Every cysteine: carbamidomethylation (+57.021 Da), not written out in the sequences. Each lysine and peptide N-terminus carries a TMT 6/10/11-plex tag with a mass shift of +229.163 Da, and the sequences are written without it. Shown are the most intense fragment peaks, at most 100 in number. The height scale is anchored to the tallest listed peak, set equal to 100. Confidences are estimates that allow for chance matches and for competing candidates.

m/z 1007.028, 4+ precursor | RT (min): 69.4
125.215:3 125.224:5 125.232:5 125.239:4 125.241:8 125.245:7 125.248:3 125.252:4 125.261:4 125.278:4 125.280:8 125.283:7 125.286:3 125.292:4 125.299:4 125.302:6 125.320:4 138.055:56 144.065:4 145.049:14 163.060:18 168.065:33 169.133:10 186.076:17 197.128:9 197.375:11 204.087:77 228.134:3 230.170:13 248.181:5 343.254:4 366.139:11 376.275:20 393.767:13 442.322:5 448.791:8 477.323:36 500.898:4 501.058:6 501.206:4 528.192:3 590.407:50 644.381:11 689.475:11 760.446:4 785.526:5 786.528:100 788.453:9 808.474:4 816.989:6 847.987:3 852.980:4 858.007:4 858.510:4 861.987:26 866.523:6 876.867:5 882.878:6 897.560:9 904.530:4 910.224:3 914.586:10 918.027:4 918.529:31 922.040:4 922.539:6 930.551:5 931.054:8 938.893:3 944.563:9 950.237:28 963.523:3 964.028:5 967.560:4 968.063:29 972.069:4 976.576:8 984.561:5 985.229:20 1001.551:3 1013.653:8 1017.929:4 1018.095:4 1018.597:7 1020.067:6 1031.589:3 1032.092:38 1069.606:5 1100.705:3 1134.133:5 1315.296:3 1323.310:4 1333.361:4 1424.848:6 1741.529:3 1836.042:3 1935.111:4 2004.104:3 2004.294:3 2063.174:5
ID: LVSDKVN[Glycan:HexNAc2Hex6]GTFIVQPVLTK at M+1
Reliability: 90%
Modified residues: an N-glycan of composition HexNAc2Hex6 on N7 | Formula: C166[13C]12H298N27[15N]3O72 | Calculated mass: 4023.0893 Da | Explained intensity: 59% | Organism: Gadus morhua | Measured neutral mass: 4024.083 Da (M+1 peak) | Order taken from the database: S3-D4, K5-V6, N7-F10
Matched peaks: {"oxonium HexNAc fragment": 138.055, "oxonium HexNAc fragment": 144.065, "oxonium HexNAc-2H2O": 168.065, "int PV-CO": 169.133, "oxonium HexNAc-H2O": 186.076, "int PV": 197.128, "oxonium HexNAc": 204.087, "int VQ": 228.134, "whole tag": 230.170, "b1": 343.254, "oxonium HexHexNAc": 366.139, "y1": 376.275, "y5^2": 393.767, "b2": 442.322, "y6-H2O^2": 448.791, "y2": 477.323, "oxonium Hex2HexNAc": 528.192, "y3": 590.407, "b4": 644.381, "y4": 689.475, "b10^2": 760.446, "y5": 786.528, "b11-NH3^2": 808.474, "b11^2": 816.989, "b12-NH3^2": 858.007, "b12-NH3^2 isotope": 858.510, "b12^2": 866.523, "y6-NH3": 897.560, "y6": 914.586, "b13-NH3^2": 922.040, "b13-NH3^2 isotope": 922.539, "b13^2": 930.551, "b13^2 isotope": 931.054, "Y1^3": 950.237, "y7": 1013.653, "Y2^3": 1017.929, "b6": 1100.705, "Y0^2": 1323.310, "Y1^2": 1424.848}

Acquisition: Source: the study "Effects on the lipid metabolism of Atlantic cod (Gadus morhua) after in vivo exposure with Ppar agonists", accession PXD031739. Sample from Gadus morhua. Digestion protease: trypsin. MS/MS on Q Exactive, fragmentation by HCD.